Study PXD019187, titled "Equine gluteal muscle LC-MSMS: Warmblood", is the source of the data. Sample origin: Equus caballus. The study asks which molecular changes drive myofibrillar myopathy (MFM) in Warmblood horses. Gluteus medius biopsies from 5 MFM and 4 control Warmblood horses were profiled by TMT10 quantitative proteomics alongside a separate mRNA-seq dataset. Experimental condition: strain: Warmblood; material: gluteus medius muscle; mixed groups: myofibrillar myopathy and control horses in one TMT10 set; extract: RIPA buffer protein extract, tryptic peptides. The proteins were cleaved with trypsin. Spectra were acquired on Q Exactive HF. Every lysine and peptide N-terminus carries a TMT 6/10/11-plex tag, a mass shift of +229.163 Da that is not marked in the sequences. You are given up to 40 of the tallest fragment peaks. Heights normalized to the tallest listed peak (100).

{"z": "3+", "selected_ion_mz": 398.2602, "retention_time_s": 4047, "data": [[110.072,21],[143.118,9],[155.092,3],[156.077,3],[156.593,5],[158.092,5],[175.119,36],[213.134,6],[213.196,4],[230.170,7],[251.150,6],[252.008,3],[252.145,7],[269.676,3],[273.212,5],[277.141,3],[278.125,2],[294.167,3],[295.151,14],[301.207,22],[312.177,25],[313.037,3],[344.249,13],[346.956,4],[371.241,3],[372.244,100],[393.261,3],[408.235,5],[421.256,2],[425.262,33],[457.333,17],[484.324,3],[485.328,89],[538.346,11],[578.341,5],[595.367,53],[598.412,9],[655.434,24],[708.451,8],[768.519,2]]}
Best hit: AALLGLLHR
Posterior probability: 0.99
Modified residues: only the fixed ones; Formula: C52[13C]4H98N15[15N]O12; Theoretical neutral mass: 1191.7655 Da; Precursor mass error: -5.6 ppm; Order not fixed by the main ion series: none
Fragment annotation:
ion	m/z
b2	372.244
b3	485.328
y5	595.367
y1	175.119
y3	425.262
y2	312.177
b5	655.434
b1	301.207
immonium H	110.072
a3	457.333
y2-NH3	295.151
a2	344.249
y4	538.346
b4	598.412
y6	708.451
tag ion	230.170
int LH	251.150
y3^2+	213.134
y2^2+	156.593
y3-NH3	408.235
y5-NH3	578.341
a1	273.212
y1-NH3	158.092
y2-H2O	294.167
y4^2+	269.676
int GLLH	421.256
b6	768.519